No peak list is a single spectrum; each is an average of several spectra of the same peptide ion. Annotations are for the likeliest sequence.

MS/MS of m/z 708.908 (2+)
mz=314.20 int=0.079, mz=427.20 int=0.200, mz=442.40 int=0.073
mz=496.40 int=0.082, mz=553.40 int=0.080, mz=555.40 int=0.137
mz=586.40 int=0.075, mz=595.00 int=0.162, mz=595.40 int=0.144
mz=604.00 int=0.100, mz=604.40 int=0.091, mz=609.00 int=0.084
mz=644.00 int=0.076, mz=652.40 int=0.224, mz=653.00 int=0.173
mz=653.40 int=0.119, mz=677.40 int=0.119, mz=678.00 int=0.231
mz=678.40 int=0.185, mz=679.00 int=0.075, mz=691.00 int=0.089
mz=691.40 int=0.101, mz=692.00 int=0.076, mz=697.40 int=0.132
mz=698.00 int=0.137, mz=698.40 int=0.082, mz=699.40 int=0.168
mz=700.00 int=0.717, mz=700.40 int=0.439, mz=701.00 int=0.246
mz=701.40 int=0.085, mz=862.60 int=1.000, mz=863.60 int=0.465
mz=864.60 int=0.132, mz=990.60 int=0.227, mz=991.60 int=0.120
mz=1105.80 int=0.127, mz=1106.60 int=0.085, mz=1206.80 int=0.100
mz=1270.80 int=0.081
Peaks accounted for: 862.60 -> y8, 990.60 -> y9, 1105.80 -> y10, 553.40 -> y10^2, 1206.80 -> y11, 604.00 -> y11^2, 427.20 -> b4, 555.40 -> b5, 1270.80 -> b12, 595.00 -> y11-H2O^2, 652.40 -> y6 or b6, 700.00 -> p-H2O^2, 863.60 -> y8 iso1, 991.60 -> y9 iso1
Putative peptide: LPTDKPLASAYLK (very high, 99%)
Formula: C66H109N15O19 | Monoisotopic mass: 1415.8024 Da | Matched intensity: 53% | Backbone bonds with an ion: 5 of 12

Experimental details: Organism: Danio rerio. Peptide fragmentation: CID. Fragment m/z values are accurate only to about 0.5.